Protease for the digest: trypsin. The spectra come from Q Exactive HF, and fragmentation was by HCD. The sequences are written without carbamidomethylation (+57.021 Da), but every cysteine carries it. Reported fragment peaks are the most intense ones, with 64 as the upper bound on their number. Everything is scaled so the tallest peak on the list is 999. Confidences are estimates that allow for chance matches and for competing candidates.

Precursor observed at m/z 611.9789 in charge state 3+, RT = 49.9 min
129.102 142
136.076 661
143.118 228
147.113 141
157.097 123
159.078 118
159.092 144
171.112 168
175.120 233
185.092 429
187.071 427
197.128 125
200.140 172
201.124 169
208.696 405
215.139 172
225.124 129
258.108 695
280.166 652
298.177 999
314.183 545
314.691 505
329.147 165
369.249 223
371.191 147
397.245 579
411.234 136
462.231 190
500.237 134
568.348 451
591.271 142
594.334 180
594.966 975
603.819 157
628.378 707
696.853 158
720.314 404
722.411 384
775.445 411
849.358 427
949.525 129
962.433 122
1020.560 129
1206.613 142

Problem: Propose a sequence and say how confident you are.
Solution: GEAALWGEAGAVHEAPLR
Probability: 99%
Other contenders: none close

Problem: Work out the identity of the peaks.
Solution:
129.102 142 unknown
136.076 661 unknown
143.118 228 unknown
147.113 141 unknown
157.097 123 unknown
159.078 118 a_2+
159.092 144 Imm-W
171.112 168 unknown
175.120 233 y_1+
185.092 429 unknown
187.071 427 b_2+
197.128 125 unknown
200.140 172 unknown
201.124 169 unknown
208.696 405 unknown
215.139 172 unknown
225.124 129 unknown
258.108 695 b_3+
280.166 652 unknown
298.177 999 unknown
314.183 545 unknown
314.691 505 unknown
329.147 165 b_4+
369.249 223 unknown
371.191 147 unknown
397.245 579 unknown
411.234 136 y_7++
462.231 190 unknown
500.237 134 unknown
568.348 451 unknown
591.271 142 unknown
594.334 180 unknown
594.966 975 unknown
603.819 157 y_12++
628.378 707 unknown
696.853 158 y_13++
720.314 404 unknown
722.411 384 unknown
775.445 411 unknown
849.358 427 unknown
949.525 129 y_9+
962.433 122 unknown
1020.560 129 y_10+
1206.613 142 y_12+